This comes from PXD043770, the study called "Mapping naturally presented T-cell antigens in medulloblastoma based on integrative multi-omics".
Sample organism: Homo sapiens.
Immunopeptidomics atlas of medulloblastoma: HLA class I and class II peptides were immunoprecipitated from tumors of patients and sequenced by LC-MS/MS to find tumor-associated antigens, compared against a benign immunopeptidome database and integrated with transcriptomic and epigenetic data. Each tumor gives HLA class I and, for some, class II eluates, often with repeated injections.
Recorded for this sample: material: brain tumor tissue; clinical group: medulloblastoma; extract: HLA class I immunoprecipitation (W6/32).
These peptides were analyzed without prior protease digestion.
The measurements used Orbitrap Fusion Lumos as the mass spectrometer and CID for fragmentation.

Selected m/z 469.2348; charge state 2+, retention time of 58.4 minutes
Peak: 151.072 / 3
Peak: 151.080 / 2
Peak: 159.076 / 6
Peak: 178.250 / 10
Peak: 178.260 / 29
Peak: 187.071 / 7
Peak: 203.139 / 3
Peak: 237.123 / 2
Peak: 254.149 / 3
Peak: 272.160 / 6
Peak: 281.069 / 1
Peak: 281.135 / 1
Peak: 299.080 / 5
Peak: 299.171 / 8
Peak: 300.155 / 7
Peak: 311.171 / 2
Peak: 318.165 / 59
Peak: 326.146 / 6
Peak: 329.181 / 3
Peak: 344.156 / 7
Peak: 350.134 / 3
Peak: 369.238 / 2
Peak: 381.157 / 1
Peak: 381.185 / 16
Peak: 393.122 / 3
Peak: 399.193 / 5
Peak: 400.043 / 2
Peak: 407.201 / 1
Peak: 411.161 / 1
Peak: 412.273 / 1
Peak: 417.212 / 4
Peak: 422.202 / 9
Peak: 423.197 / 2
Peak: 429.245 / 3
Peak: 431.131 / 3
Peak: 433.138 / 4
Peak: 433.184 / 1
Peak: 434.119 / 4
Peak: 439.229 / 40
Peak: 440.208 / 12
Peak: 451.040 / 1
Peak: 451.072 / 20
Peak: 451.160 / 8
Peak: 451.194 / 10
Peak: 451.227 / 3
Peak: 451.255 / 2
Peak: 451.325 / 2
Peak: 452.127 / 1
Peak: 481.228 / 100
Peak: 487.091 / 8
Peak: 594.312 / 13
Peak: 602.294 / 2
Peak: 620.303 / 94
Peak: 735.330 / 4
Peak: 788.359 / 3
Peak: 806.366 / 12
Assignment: GQSALYDAL (75%); or QGTGLYEGL (20%)
Another sequence also explains some of the peaks.
Precursor neutral mass: 936.455 Da
Explained peaks, assuming the first:
203.139 → y2
318.165 → y3
481.228 → y4
594.312 → y5
344.156 → b4
620.303 → b6
735.330 → b7
806.366 → b8
300.155 → y3-H2O
326.146 → b4-H2O
439.229 → b5-H2O
440.208 → b5-NH3
602.294 → b6-H2O
788.359 → b8-H2O
159.076 → int. SA
187.071 → int. DA
254.149 → int. SAL-H2O
272.160 → int. SAL
350.134 → int. YDA